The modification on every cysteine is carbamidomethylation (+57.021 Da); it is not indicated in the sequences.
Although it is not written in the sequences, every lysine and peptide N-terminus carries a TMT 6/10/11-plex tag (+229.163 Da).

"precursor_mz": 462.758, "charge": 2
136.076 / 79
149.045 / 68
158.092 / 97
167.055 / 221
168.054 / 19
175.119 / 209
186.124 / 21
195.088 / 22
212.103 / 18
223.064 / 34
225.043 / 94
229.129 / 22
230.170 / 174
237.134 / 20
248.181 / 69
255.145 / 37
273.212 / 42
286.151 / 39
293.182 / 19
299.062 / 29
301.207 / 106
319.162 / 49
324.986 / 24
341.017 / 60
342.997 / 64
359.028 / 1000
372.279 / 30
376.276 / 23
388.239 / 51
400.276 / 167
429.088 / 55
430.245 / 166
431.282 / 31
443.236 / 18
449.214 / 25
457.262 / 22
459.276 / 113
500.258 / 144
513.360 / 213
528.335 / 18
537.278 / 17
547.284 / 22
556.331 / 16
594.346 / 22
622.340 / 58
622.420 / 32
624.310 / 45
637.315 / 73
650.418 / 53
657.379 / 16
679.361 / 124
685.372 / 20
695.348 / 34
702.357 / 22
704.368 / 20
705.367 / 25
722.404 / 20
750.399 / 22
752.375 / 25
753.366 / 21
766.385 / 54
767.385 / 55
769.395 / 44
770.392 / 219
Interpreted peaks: 175.119 y1+ +R, 537.278 y5+, 624.310 y6+ +S, 301.207 b1+ +A, 388.239 b2+ +S, 459.276 b3+ +A, 622.340 b4+ +Y, 679.361 b5+ +G, 750.399 b6+ +A, 158.092 y1-NH3+, 229.129 y2-NH3+, 286.151 y3-NH3+, 449.214 y4-NH3+, 273.212 a1+, 431.282 a3+, 594.346 a4+, 722.404 a6+, 136.076 Imm-Y, 230.170 tag ion
Leading candidate: ASAYGAR
Match confidence: very strong
Modifications: only the fixed ones
Matched intensity: 27%
Source protein: Galectin-3-binding protein (LGALS3BP, Q08380)
Observed mass: 923.501 Da
Stretches of unproven order: none

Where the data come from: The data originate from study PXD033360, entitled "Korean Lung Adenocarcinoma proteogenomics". Species sampled: Homo sapiens. Sample details: material: lung tissue; clinical group: never-smoker lung adenocarcinoma without EGFR or ALK alteration; extract: tryptic peptides, high-pH reversed-phase fraction, global proteome; fraction: 8. Cleavage enzyme: trypsin. Fragmentation by HCD; spectra measured on Q Exactive.